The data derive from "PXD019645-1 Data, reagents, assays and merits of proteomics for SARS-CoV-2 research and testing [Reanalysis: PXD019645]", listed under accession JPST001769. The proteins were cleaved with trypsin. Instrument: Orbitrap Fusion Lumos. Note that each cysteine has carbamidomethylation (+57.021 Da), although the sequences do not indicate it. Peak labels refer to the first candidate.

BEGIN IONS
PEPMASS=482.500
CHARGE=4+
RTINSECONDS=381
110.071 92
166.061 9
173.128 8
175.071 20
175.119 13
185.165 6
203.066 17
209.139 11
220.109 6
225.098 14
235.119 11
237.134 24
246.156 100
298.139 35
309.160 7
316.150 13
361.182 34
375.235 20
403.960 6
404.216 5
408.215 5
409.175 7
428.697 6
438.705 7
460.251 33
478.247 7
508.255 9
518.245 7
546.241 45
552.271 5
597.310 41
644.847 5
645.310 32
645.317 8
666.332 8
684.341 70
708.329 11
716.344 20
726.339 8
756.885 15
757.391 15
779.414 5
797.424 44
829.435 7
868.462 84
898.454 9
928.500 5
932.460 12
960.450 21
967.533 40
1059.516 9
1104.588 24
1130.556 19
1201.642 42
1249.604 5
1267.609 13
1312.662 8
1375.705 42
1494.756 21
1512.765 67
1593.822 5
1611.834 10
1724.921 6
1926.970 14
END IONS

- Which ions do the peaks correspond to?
  175.119 y1 +R, 246.156 y2 +A, 361.182 y3 +D, 460.251 y4 +V, 597.310 y5 +H, 684.341 y6 +S, 797.424 y7 +L, 868.462 y8 +A, 967.533 y9 +V, 1104.588 y10 +H, 1201.642 y11 +P, 644.847 y12²⁺ +S, 1375.705 y13 +S, 1512.765 y14 +H, 756.885 y14²⁺, 1611.834 y15 +V, 1724.921 y16 +L, 203.066 b2 +DS, 316.150 b3 +L, 552.271 b5 +VH, 726.339 b7 +SS, 960.450 b9 +PH, 1059.516 b10 +V, 1130.556 b11 +A, 666.332 y6-H2O, 779.414 y7-H2O, 1494.756 y14-H2O, 1593.822 y15-H2O, 298.139 b3-H2O, 708.329 b7-H2O, 1312.662 b13-H2O, 175.071 a2, 932.460 a9, 478.247 p-NH3⁴⁺, 1926.970 p, 209.139 internal VH-CO, 225.098 internal HS, 235.119 internal PH, 237.134 internal VH, 110.071 immonium H, 757.391 y14²⁺ iso1

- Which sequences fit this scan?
  DSLVHSSPHVALSHVDAR
Assignment confidence: 0.99

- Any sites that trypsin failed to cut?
  It has none.

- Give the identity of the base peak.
  For m/z 246.156, the assignment is y2: the last 2 residues (AR), charge 1+.

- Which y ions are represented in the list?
  y1, y2, y3, y4, y5, y6, y7, y8, y9, y10, y11, y12, y13, y14, y15 and y16.

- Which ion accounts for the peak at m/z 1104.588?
  m/z: 1104.588 | Ion: y10 | Description: the last 10 residues (HVALSHVDAR), charge 1+